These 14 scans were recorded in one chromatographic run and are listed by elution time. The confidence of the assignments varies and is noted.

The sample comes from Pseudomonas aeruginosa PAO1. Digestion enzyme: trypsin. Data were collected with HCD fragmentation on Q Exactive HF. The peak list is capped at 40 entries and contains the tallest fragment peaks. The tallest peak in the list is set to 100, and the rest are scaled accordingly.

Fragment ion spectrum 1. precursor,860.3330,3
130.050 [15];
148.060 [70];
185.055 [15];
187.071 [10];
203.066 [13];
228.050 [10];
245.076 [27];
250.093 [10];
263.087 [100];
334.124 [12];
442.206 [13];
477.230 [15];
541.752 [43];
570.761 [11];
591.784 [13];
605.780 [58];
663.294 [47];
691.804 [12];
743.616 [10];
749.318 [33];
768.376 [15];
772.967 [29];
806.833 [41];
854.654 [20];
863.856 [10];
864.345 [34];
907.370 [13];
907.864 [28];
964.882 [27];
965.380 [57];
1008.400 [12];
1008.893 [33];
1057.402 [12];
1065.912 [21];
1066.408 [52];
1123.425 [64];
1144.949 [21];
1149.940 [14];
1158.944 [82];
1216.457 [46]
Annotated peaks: 148.060 is y1 | 263.087 is y2 | 334.124 is y3 | 768.376 is b6 | 477.230 is b8 2+ | 541.752 is b9 2+ | 605.780 is b11 2+ | 663.294 is b12 2+ | 691.804 is b13 2+ | 749.318 is b14 2+ | 806.833 is b15 2+ | 864.345 is b16 2+ | 907.864 is b17 2+ | 965.380 is b18 2+ | 1008.893 is b19 2+ | 1066.408 is b20 2+ | 1123.425 is b21 2+ | 1158.944 is b22 2+ | 1216.457 is b23 2+ | 130.050 is y1-H2O | 245.076 is y2-H2O | 1057.402 is b20-H2O 2+ | 1149.940 is b22-H2O 2+ | 854.654 is parent-NH3 3+ | 185.055 is int. N[+0.9840]S-H2O | 187.071 is int. EG | 203.066 is int. N[+0.9840]S
Candidates, best first:
* RERPNDNAEGADGDDN[+0.9840]SDSDNADE 0.65
* RERPNDNAEGADGDDNSDSDN[+0.9840]ADE 0.30
Measured neutral mass: 2577.977 Da

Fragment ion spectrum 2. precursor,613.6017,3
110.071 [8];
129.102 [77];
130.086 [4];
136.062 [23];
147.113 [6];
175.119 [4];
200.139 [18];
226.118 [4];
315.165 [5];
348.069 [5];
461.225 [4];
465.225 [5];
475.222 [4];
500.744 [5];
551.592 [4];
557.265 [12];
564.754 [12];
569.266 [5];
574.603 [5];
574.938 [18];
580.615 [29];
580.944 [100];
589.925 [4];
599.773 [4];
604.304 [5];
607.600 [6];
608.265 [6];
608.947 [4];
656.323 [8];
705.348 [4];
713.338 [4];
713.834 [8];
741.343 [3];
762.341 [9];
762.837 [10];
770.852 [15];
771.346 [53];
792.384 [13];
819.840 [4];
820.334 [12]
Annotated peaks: 147.113 is y1 | 604.304 is y6 | 705.348 is y7 | 792.384 is y8 | 465.225 is y9 2+ | 500.744 is y10 2+ | 820.334 is y15 2+ | 589.925 is y16 3+ | 200.139 is b2 | 315.165 is b3 | 129.102 is y1-H2O | 130.086 is y1-NH3 | 599.773 is y12-H3PO4 2+ | 656.323 is y13-H3PO4 2+ | 713.834 is y14-H3PO4 2+ | 771.346 is y15-H3PO4 2+ | 741.343 is b7-H3PO4 | 475.222 is b9-H3PO4 2+ | 569.266 is b11-H3PO4 2+ | 580.944 is parent-H3PO4 3+ | 607.600 is parent-H2O 3+ | 110.071 is imm(H)
Candidates, best first:
* AKDDIS[+79.9663]Q[+0.9840]AHSTAQGSNK 0.90
Theoretical neutral mass: 1837.7844 Da
Mass error: -0.6 ppm
Measured neutral mass: 1837.783 Da

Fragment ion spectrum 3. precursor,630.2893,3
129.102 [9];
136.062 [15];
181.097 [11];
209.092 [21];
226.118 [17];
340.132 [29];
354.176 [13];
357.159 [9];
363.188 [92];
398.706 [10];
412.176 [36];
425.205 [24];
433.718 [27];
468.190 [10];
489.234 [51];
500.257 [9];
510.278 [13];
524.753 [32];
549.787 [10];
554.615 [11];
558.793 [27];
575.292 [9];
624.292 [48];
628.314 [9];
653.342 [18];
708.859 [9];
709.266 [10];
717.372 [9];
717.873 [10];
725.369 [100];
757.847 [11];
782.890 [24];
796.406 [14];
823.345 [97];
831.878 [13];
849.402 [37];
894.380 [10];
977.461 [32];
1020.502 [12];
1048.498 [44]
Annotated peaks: 823.345 is y6 | 412.176 is y6 2+ | 894.380 is y7 | 831.878 is y13 2+ | 500.257 is y4-H3PO4 | 628.314 is y5-H3PO4 | 709.266 is y5-NH3 | 725.369 is y6-H3PO4 | 363.188 is y6-H3PO4 2+ | 796.406 is y7-H3PO4 | 398.706 is y7-H3PO4 2+ | 575.292 is y10-H3PO4 2+ | 653.342 is y11-H3PO4 2+ | 717.372 is y12-H3PO4 2+ | 757.847 is y12-NH3 2+ | 782.890 is y13-H3PO4 2+ | 209.092 is b2-H2O | 340.132 is b3-H2O | 468.190 is b4-H2O | 849.402 is b7-H2O | 425.205 is b7-H2O 2+ | 977.461 is b8-H2O | 489.234 is b8-H2O 2+ | 1048.498 is b9-H2O | 524.753 is b9-H2O 2+ | 226.118 is int. PQ | 354.176 is int. PQQ | 357.159 is int. PMQ | 510.278 is int. QRPQ | 717.873 is y12-H3PO4 2+ isotope
Candidates, best first:
* EPMQRPQQAPQQQS[+79.9663]R 0.99
Theoretical neutral mass: 1887.8411 Da
Mass error: +2.6 ppm
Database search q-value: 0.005
Measured neutral mass: 1887.846 Da

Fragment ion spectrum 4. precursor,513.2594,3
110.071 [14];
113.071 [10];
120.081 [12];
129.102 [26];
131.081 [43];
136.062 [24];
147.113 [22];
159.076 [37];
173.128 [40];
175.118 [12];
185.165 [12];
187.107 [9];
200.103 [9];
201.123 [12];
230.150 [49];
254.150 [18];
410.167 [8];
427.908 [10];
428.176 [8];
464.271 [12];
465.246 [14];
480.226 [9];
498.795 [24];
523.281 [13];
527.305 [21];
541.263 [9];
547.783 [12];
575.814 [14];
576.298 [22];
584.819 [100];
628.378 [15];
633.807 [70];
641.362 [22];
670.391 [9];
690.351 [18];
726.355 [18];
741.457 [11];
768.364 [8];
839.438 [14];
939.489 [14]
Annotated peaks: 147.113 is y1 | 726.355 is y6 | 839.438 is y7 | 547.783 is y10 2+ | 576.298 is y11 2+ | 633.807 is y12 2+ | 690.351 is y13 2+ | 159.076 is b2 | 541.263 is b6 | 129.102 is y1-H2O | 230.150 is y2-H3PO4 | 628.378 is y6-H3PO4 | 741.457 is y7-H3PO4 | 498.795 is y10-H3PO4 2+ | 527.305 is y11-H3PO4 2+ | 584.819 is y12-H3PO4 2+ | 641.362 is y13-H3PO4 2+ | 254.150 is b3-H2O | 131.081 is a2 | 173.128 is int. SI-CO | 201.123 is int. SI
Candidates, best first:
* ASIN[+0.9840]GPSALGVNKT[+79.9663]K 0.90
Theoretical neutral mass: 1536.7549 Da
Mass error: +1.0 ppm
Measured neutral mass: 1536.756 Da

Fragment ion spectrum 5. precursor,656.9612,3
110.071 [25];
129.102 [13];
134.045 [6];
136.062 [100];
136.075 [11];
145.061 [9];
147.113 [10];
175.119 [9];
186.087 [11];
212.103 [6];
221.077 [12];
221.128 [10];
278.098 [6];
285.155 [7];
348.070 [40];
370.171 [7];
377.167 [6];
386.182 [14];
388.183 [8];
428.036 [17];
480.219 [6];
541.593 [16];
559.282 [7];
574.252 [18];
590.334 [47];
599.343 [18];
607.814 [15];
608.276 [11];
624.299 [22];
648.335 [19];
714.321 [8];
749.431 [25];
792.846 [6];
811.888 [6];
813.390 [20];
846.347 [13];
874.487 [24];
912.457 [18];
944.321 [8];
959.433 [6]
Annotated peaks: 134.045 is y1 | 944.321 is y8 | 574.252 is y16 3+ | 386.182 is b3 | 714.321 is b7 | 813.390 is b8 | 912.457 is b9 | 846.347 is y8-H3PO4 | 959.433 is y9-H3PO4 | 480.219 is y9-H3PO4 2+ | 811.888 is y16-H3PO4 2+ | 792.846 is b15-NH3 2+ | 221.128 is a2 | 624.299 is parent-H3PO4 3+ | 110.071 is imm(H)
Candidates, best first:
* TFHAEAGVVISAS[+79.9663]HNPHD 0.55
* TFHAEAGVVIS[+79.9663]ASHNPHD 0.30
Measured neutral mass: 1967.862 Da

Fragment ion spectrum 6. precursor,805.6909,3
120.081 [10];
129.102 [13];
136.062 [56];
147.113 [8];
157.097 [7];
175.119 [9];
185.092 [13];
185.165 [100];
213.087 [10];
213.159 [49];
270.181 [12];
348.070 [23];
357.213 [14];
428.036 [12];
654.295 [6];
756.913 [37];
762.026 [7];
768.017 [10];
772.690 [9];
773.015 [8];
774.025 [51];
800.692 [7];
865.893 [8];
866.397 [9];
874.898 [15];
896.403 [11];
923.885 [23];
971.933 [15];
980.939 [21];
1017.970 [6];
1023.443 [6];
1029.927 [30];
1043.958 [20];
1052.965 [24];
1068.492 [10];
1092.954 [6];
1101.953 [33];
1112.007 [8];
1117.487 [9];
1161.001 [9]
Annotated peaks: 147.113 is y1 | 923.885 is y18 2+ | 1029.927 is y20 2+ | 1101.953 is y22 2+ | 213.159 is b2 | 270.181 is b3 | 357.213 is b4 | 129.102 is y1-H2O | 874.898 is y18-H3PO4 2+ | 980.939 is y20-H3PO4 2+ | 1052.965 is y22-H3PO4 2+ | 1092.954 is y22-H2O 2+ | 185.165 is a2 | 157.097 is int. SP-CO | 185.092 is int. SP | 213.087 is int. PD
Candidates, best first:
* VIGSPDPYAAHIDGM[+15.9949]GGATS[+79.9663]STSK 0.15
* VIGSPDPYAAHIDGM[+15.9949]GGAT[+79.9663]SSTSK 0.15
* VIGSPDPYAAHIDGM[+15.9949]GGATSS[+79.9663]TSK 0.15
* VIGSPDPYAAHIDGM[+15.9949]GGATSST[+79.9663]SK 0.10
Measured neutral mass: 2414.051 Da

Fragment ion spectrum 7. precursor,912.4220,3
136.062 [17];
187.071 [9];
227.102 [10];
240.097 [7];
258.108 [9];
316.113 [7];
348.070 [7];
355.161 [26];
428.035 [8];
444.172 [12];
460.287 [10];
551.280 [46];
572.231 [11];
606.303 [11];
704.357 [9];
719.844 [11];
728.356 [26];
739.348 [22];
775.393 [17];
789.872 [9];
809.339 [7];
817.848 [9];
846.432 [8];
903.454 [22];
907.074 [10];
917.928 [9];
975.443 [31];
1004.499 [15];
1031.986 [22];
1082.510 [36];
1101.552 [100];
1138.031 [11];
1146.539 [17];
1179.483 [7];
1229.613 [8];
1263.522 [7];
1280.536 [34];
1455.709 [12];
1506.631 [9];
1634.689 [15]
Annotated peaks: 460.287 is y4 | 704.357 is y6 | 775.393 is y7 | 846.432 is y8 | 903.454 is y9 | 1004.499 is y10 | 1101.552 is y11 | 551.280 is y11 2+ | 1229.613 is y12 | 1455.709 is y14 | 728.356 is y14 2+ | 975.443 is y18 2+ | 1031.986 is y19 2+ | 1082.510 is y20 2+ | 1146.539 is y21 2+ | 187.071 is b2 | 316.113 is b3 | 444.172 is b4 | 572.231 is b5 | 1179.483 is b10 | 1280.536 is b11 | 1506.631 is b13 | 1634.689 is b14 | 606.303 is y12-H2O 2+ | 719.844 is y14-NH3 2+ | 1138.031 is y21-NH3 2+ | 227.102 is int. PE | 240.097 is int. EQ-H2O | 258.108 is int. EQ | 355.161 is int. PEQ
Candidates, best first:
* ADEQQTLDQQTPEQPTGAAEDLTAR with a sodium ion in place of a proton (+21.982 Da); the site is not settled 0.90
Measured neutral mass: 2734.244 Da

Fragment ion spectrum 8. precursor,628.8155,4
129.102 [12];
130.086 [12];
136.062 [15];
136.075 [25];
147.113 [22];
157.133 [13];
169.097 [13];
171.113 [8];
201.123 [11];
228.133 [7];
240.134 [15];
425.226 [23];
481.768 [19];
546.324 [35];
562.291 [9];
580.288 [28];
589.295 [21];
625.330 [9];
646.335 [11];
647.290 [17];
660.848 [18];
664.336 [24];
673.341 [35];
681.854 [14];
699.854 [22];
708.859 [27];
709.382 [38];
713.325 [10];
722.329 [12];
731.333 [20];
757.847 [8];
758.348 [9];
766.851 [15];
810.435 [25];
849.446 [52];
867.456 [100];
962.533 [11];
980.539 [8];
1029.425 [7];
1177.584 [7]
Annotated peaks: 147.113 is y1 | 546.324 is y5 | 709.382 is y6 | 810.435 is y7 | 867.456 is y8 | 980.539 is y9 | 129.102 is y1-H2O | 130.086 is y1-NH3 | 849.446 is y8-H2O | 425.226 is y8-H2O 2+ | 962.533 is y9-H2O | 481.768 is y9-H2O 2+ | 169.097 is int. AP | 171.113 is int. IG | 240.134 is int. APA | 136.075 is imm(Y)
Candidates, best first:
* MTKT[+79.9663]VIHTDNAPAAIGTYSQAIK at M+1 0.30
* MTKTVIHT[+79.9663]DNAPAAIGTYSQAIK at M+1 0.25
* MT[+79.9663]KTVIHTDNAPAAIGTYSQAIK at M+1 0.25
* MT[+79.9663]KTVIHTDN[+0.9840]APAAIGTYSQAIK 0.10
Measured neutral mass: 2511.233 Da (M+1 peak)

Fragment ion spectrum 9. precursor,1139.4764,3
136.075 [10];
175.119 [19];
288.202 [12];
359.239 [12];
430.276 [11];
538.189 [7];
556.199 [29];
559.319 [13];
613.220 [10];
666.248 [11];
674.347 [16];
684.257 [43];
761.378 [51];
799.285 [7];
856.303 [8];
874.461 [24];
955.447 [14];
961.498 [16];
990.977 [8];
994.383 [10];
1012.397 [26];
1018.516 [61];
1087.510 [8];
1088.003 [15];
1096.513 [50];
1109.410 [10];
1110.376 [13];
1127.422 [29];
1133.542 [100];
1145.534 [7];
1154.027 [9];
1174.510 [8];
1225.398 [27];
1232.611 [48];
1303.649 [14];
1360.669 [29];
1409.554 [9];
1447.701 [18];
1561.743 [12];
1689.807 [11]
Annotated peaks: 175.119 is y1 | 288.202 is y2 | 359.239 is y3 | 430.276 is y4 | 559.319 is y5 | 674.347 is y6 | 761.378 is y7 | 874.461 is y8 | 961.498 is y9 | 1018.516 is y10 | 1133.542 is y11 | 1232.611 is y12 | 1303.649 is y13 | 1360.669 is y14 | 1447.701 is y15 | 1561.743 is y16 | 1689.807 is y18 | 955.447 is y20 2+ | 1096.513 is y23 2+ | 1154.027 is y24 2+ | 1110.376 is b13 | 1225.398 is b14 | 1087.510 is y23-H2O 2+ | 1088.003 is y23-NH3 2+ | 556.199 is b7-H3PO4 | 613.220 is b8-H3PO4 | 684.257 is b9-H3PO4 | 799.285 is b10-H3PO4 | 856.303 is b11-H3PO4 | 1012.397 is b13-H3PO4 | 1127.422 is b14-H3PO4 | 1409.554 is b17-H3PO4 | 136.075 is imm(Y)
Candidates, best first:
* GGDAS[+79.9663]GEGAN[+0.9840]GGVDPNAGYGANSGAVDGSLSDEAALR 0.90
Theoretical neutral mass: 3415.4074 Da
Mass error: +0.0 ppm
Measured neutral mass: 3415.407 Da

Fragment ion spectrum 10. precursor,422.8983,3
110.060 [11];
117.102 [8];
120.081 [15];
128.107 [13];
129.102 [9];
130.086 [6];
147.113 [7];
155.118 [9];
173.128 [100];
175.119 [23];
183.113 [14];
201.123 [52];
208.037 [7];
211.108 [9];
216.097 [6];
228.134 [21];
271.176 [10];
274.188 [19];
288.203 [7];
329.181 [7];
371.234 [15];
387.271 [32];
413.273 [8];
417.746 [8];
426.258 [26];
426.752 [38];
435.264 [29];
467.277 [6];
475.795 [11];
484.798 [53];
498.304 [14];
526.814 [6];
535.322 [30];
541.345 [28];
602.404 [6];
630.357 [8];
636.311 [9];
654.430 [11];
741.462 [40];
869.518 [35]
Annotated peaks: 175.119 is y1 | 274.188 is y2 | 426.258 is y8 2+ | 475.795 is y9 2+ | 417.746 is y8-NH3 2+ | 467.277 is y9-NH3 2+
Candidates, best first:
* EGEVVPPANVVR at M+1 0.45
* GFDLANITFIR 0.25
Measured neutral mass: 1265.673 Da (M+1 peak)

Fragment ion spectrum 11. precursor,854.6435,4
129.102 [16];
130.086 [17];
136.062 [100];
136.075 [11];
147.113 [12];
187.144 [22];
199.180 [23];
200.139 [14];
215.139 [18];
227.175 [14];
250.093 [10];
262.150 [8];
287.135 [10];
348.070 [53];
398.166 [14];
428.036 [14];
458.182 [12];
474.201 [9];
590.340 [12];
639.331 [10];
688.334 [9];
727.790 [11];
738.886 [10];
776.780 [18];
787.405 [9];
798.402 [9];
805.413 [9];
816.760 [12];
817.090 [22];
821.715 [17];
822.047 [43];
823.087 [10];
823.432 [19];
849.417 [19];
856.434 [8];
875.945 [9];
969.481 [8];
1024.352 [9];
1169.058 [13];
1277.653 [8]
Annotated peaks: 458.182 is y4 | 1024.352 is y9 | 776.780 is y14 2+ | 227.175 is b2 | 875.945 is b18 2+ | 727.790 is y14-H3PO4 2+ | 199.180 is a2
Candidates, best first:
* LLATQPHGLISGSGM[+15.9949]DVGLPDGQMGNS[+79.9663]EVGHMN 0.55
Measured neutral mass: 3414.545 Da

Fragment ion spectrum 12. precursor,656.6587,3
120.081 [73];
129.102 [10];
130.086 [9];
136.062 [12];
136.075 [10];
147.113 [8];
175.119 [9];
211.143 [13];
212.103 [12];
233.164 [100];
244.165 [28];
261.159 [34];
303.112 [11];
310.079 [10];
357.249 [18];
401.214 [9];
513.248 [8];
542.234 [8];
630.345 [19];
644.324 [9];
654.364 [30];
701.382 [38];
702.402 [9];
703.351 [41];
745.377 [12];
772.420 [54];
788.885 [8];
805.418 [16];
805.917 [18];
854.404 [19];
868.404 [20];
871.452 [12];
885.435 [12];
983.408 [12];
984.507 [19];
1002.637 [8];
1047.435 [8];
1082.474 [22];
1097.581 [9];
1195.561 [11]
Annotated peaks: 147.113 is y1 | 244.165 is y2 | 357.249 is y3 | 630.345 is y6 | 701.382 is y7 | 772.420 is y8 | 129.102 is y1-H2O | 130.086 is y1-NH3 | 788.885 is y15-NH3 2+
Candidates, best first:
* MNKS[+79.9663]ELIDAIAASADIPK at M+1 0.85
Theoretical neutral mass: 1965.9482 Da
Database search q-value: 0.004
Measured neutral mass: 1966.954 Da (M+1 peak)

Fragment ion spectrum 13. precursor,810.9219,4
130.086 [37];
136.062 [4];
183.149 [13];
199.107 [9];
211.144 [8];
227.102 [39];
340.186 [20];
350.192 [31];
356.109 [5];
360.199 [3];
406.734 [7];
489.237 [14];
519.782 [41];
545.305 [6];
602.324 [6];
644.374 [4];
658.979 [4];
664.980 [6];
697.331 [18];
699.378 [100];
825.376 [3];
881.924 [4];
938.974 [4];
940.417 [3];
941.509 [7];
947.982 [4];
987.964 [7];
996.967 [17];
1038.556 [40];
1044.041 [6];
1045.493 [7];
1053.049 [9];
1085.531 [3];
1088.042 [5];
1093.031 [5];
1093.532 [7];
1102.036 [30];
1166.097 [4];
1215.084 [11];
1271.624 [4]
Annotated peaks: 360.199 is y3 | 602.324 is y5 | 699.378 is y6 | 350.192 is y6 2+ | 406.734 is y7 2+ | 941.509 is y8 | 1038.556 is y9 | 519.782 is y9 2+ | 211.144 is b2 | 489.237 is b4 | 825.376 is b15 2+ | 881.924 is b16 2+ | 996.967 is b18 2+ | 664.980 is b18 3+ | 1045.493 is b19 2+ | 697.331 is b19 3+ | 1102.036 is b20 2+ | 1215.084 is b22 2+ | 1271.624 is b23 2+ | 947.982 is b18-H3PO4 2+ | 987.964 is b18-H2O 2+ | 1053.049 is b20-H3PO4 2+ | 1093.031 is b20-H2O 2+ | 1093.532 is b20-NH3 2+ | 1166.097 is b22-H3PO4 2+ | 183.149 is a2 | 199.107 is int. EP-CO | 227.102 is int. EP | 340.186 is int. EPL
Candidates, best first:
* LPYN[+0.9840]GKDS[+79.9663]LSTALAHLTEPLPELPIEQGR 0.90
Theoretical neutral mass: 3239.6115 Da
Mass error: +14.5 ppm
Measured neutral mass: 3239.658 Da

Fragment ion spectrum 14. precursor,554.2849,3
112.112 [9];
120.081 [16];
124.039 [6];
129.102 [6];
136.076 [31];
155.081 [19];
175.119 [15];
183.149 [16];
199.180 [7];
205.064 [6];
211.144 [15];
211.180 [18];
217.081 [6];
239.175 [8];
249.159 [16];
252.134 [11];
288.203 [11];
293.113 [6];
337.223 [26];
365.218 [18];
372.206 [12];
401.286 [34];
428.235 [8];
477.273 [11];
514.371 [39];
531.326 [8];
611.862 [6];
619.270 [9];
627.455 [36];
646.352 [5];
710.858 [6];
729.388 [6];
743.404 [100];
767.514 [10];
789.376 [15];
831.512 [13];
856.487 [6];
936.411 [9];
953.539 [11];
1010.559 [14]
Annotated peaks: 175.119 is y1 | 288.203 is y2 | 401.286 is y3 | 514.371 is y4 | 627.455 is y5 | 831.512 is y7 | 767.514 is y7-CH4SO | 619.270 is b6-H3PO4 | 789.376 is b8-H3PO4 | 936.411 is b9-H3PO4 | 249.159 is a2 | 136.076 is imm(Y)
Candidates, best first:
* YLDSS[+79.9663]ALGM[+15.9949]LLLLR 0.50
* YLDS[+79.9663]SALGM[+15.9949]LLLLR 0.45
Measured neutral mass: 1659.833 Da